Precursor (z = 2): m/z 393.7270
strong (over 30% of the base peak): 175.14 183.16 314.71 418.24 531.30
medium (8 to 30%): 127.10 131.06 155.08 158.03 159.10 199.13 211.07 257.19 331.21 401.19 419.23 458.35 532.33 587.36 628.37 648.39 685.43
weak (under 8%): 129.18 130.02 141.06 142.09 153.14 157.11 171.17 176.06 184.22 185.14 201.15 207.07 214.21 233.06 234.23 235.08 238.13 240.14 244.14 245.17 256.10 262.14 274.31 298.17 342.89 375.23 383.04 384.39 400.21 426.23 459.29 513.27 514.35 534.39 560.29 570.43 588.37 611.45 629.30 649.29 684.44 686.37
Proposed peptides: {"TGPLSGVR": "confident, 99%"}
Modified residues: none
Formula: C33H59N11O11
Organism: Mycolicibacterium smegmatis
Residues the ladder does not order: none
Matched peaks: [(175.14, "y1 +R"), (274.31, "y2 +V"), (331.21, "y3 +G"), (418.24, "y4 +S"), (531.30, "y5 +L"), (628.37, "y6 +P"), (314.71, "y6 2+"), (685.43, "y7 +G"), (159.10, "b2 +TG"), (256.10, "b3 +P"), (157.11, "y1-H2O"), (158.03, "y1-NH3"), (400.21, "y4-H2O"), (401.19, "y4-NH3"), (141.06, "b2-H2O"), (238.13, "b3-H2O"), (131.06, "a2"), (257.19, "y2-NH3 or y5-H2O 2+"), (419.23, "y4 M+1"), (532.33, "y5 M+1"), (629.30, "y6 M+1"), (686.37, "y7 M+1")]

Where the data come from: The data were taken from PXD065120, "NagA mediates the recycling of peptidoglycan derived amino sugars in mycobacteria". The material is from Mycolicibacterium smegmatis. Sample conditions: material: whole cells; medium: Middlebrook 7H9; time: mid-exponential phase (OD600 0.8); genotype: nagA deletion mutant. The digestion used trypsin. Data acquired on Orbitrap Fusion. Fragment m/z values are accurate only to about 0.5.